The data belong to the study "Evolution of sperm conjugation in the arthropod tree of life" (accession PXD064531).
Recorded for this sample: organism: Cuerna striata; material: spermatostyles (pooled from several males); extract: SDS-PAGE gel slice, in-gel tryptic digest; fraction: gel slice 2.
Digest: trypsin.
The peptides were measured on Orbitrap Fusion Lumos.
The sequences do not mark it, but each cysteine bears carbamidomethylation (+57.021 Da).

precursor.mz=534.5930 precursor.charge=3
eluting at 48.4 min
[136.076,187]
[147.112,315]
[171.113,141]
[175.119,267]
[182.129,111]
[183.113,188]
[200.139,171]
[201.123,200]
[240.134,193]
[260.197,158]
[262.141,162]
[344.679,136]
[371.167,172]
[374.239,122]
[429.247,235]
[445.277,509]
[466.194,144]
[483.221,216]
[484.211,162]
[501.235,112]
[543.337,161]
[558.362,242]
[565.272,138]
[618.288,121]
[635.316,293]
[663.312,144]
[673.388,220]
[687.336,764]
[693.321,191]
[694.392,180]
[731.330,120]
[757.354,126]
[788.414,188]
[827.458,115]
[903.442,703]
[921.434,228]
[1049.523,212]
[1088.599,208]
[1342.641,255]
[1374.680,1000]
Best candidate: EKENPTDDDIANLK
Confidence: very strong, 99%
Other contenders: n/a
PTMs: none; Molecular formula: C66H108N18O28; Precursor error: -0.5 ppm; Bond coverage: 9 of 13; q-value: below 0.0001; Measured neutral mass: 1600.757 Da; Stretches of unproven order: E1-N4, P5-T6
Explained peaks: {"y1": 147.112, "b2-H2O": 240.134, "y2": 260.197, "y3": 374.239, "y4": 445.277, "b4-H2O": 483.221, "b4": 501.235, "y5": 558.362, "y6": 673.388, "y7": 788.414, "y8": 903.442}